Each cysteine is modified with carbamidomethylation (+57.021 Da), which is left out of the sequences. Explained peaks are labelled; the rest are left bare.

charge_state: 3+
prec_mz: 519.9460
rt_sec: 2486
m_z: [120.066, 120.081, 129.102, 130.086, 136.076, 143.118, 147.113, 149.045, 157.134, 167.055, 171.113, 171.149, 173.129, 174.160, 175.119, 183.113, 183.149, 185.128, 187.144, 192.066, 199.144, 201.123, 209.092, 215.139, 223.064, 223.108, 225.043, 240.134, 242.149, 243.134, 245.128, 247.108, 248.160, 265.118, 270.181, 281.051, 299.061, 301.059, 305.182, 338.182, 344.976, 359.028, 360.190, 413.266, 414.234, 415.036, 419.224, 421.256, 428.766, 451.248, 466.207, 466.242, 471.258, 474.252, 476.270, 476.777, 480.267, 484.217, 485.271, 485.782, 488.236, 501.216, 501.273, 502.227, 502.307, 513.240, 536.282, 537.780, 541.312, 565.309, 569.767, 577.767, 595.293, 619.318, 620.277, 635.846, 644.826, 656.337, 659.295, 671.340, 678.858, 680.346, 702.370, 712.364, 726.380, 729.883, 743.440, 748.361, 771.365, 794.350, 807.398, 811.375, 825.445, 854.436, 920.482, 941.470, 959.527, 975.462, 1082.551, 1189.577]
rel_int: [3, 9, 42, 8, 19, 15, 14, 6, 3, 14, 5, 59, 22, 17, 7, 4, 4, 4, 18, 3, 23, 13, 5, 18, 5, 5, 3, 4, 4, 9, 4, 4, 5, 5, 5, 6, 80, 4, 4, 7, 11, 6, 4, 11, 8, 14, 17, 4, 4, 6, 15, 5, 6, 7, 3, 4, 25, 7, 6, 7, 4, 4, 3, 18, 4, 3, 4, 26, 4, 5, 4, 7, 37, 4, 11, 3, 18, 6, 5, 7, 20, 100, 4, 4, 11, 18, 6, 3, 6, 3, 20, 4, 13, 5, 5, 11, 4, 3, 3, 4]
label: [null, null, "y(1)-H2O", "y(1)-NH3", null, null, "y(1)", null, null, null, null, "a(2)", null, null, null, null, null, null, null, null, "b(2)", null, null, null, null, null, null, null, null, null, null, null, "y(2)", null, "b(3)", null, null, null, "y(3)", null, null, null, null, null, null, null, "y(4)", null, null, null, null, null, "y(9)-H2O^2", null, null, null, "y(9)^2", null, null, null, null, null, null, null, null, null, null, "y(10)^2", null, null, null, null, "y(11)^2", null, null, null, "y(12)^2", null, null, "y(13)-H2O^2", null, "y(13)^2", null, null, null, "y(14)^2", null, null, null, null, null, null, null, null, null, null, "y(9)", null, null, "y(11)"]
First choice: VVAVN[+0.9840]DGRVLDNGTK [99%]
Formula: C65H112N20O24 | Calculated mass: 1556.8158 Da | Intensity explained: 39% | Bonds covered: 10 of 14 | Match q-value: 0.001 | Residues the ladder does not order: G7-D11

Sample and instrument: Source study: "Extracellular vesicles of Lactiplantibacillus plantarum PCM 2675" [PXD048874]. Sample conditions: organism: Lactiplantibacillus plantarum; strain: PCM 2675; material: extracellular vesicles; medium: MRS agar. The proteins were cleaved with trypsin. Spectrometer: Q Exactive HF.